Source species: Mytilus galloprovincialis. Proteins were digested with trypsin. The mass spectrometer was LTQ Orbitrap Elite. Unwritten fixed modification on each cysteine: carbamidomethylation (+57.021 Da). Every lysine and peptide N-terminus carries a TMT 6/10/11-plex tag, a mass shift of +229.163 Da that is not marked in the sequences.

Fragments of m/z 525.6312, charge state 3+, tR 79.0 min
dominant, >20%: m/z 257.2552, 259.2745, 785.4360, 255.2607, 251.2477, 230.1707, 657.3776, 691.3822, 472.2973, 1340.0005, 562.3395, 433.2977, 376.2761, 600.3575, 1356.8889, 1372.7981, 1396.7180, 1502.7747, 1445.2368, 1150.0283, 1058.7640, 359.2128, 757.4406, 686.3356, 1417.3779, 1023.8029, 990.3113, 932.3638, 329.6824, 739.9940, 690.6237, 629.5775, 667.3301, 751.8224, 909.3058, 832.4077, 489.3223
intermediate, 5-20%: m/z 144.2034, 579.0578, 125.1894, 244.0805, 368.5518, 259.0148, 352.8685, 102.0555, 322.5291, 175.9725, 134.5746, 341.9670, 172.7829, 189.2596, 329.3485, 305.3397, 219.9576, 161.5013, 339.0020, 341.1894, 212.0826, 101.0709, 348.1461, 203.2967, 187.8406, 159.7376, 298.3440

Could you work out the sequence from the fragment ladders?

At charge 3+, a precursor m/z of 525.6312 gives a neutral mass of 1573.872 Da.

For the y series, read from the C-terminus and start from water plus a proton (19.018):
y1 376.2761: +357.2583 = K(+229.16)
y2 433.2977: +57.0216 = G
y3 562.3395: +129.0418 = E
y4 691.3822: +129.0427 = E
From the last y ion to the whole peptide (MH+): 883.50 = an unread stretch

b series, read from the N-terminus, starting from a proton (1.007):
b1 359.2128: +358.2055 = E with the terminal +229.16
b2 472.2973: +113.0845 = L/I
b3 600.3575: +128.0602 = Q
b4 657.3776: +57.0201 = G
b5 785.4360: +128.0584 = Q

The complement of y 691.3822 lies 99.07 from b 785.4360: V

With a calculated mass of 1573.872 Da, ELQGQVEEGK is the matched peptide. Note that the steps do not separate L from I.

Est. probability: 99%
Labelled peaks: y1 376.2761, y2 433.2977, y3 562.3395, y4 691.3822, b1 359.2128, b2 472.2973, b3 600.3575, b4 657.3776, b5 785.4360, a5 757.4406, Q immonium 101.0709, E immonium 102.0555, intact tag 230.1707